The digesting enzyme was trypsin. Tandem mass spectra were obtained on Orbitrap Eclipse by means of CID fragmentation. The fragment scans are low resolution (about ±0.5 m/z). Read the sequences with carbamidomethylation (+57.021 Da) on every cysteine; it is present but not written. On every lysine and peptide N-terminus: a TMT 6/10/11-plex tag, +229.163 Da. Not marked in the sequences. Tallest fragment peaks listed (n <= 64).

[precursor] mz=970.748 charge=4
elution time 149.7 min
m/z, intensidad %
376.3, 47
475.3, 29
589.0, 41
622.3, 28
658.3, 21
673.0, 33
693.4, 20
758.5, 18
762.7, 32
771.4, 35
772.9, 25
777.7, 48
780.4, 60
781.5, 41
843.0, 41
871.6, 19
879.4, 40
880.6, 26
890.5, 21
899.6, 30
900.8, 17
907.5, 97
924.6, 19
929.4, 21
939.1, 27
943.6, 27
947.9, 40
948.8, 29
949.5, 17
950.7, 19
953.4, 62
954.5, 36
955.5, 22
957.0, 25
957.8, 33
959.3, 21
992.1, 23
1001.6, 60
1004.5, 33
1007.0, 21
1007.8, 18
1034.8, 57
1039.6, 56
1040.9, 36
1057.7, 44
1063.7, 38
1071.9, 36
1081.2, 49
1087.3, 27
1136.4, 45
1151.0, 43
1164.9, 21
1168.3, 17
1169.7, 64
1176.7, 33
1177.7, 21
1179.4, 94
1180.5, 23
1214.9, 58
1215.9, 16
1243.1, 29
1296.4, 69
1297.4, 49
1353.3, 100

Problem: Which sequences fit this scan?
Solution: GGSNLIPLEGRDDMLDVETDAYIHCVSAFVK
ID confidence: very strong
Close rivals: -

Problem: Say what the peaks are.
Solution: y1+ = 376.3 | y2+ = 475.3 | y8++ = 589.0 | y3+ = 622.3 | b5+ = 658.3 | y4+ = 693.4 | b6+ = 771.4 | b13++ = 777.7 | y5+ = 780.4 | b14++ = 843.0 | y6+ = 879.4 | y6+ M+1 = 880.6 | b15-H2O++ = 890.5 | b15++ = 899.6 | b24+++ or b16-H2O++ = 947.9 | b16++ = 957.0 | b17++ = 1007.0 | y7+ = 1039.6 | y8+ = 1176.7 | y8+ M+1 = 1177.7 | b20++ = 1179.4 | b21++ = 1214.9 | b22++ = 1296.4

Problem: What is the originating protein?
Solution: Exocyst complex component 7 (Exoc7, O35250), residues 292 to 322.

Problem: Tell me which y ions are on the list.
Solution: y1, y2, y3, y4, y5, y6, y7 and y8.

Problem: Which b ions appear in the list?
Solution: b5, b6, b13, b14, b15, b16, b17, b20, b21 and b22.

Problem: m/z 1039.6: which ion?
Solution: At m/z 1039.6: y7+, corresponding to the last 7 residues (CVSAFVK), charge 1+.